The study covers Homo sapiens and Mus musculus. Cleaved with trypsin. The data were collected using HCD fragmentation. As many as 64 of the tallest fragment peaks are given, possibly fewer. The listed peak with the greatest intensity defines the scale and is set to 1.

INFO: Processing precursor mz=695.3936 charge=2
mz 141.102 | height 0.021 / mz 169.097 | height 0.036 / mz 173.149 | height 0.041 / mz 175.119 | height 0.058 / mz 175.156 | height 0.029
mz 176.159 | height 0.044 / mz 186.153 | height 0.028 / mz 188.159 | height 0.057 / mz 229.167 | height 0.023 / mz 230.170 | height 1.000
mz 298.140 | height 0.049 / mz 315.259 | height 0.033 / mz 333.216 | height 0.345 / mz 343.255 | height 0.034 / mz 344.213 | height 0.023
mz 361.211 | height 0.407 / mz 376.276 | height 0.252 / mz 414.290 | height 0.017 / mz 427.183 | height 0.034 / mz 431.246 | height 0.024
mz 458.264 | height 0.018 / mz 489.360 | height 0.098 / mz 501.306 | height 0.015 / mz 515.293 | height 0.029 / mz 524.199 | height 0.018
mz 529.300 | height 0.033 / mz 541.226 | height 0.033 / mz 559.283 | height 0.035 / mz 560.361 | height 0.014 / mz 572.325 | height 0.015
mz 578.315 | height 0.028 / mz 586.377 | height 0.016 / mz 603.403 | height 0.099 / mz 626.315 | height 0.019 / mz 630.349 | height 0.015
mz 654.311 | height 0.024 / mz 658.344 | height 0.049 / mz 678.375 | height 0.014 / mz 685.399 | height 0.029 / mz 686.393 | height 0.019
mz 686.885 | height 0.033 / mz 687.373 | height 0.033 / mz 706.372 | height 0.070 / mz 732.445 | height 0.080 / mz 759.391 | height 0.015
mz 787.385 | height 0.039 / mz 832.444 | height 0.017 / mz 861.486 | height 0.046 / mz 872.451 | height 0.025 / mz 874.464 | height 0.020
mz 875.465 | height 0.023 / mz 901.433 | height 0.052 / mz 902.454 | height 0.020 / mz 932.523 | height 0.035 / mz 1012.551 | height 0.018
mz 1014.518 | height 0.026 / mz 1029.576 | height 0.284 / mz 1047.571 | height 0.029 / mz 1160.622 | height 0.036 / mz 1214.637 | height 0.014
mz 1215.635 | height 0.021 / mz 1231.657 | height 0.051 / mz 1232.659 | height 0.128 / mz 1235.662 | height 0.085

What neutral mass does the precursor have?
Neutral mass: 1388.773 Da; formula: (m/z − 1.00728) × 2.

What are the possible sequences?
[TMT6plex]-MPAEENLK[TMT6plex] - confident, 99%

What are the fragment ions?
376.276  y1
489.360  y2
603.403  y3
732.445  y4
861.486  y5
431.246  y5^2+
932.523  y6
1029.576  y7
515.293  y7^2+
361.211  b1
458.264  b2
529.300  b3
658.344  b4
787.385  b5
901.433  b6
1014.518  b7
586.377  y3-17
1012.551  y7-17
333.216  a1
501.306  a3
630.349  a4
759.391  a5
686.393  parent-18^2+
686.885  parent-17^2+
141.102  int PA-28
169.097  int PA
298.140  int PAE
427.183  int PAEE
541.226  int PAEEN
654.311  int PAEENL
230.170  tag ion

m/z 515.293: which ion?
That peak, m/z 515.293, is y7^2+: the last 7 residues (PAEENLK), charge 2+.

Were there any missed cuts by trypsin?
Missed sites: 0.

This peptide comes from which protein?
Synaptosomal-associated protein 47 (Snap47, Q8R570, Mus musculus), residues 186 to 193.

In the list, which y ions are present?
y1, y2, y3, y4, y5, y6 and y7.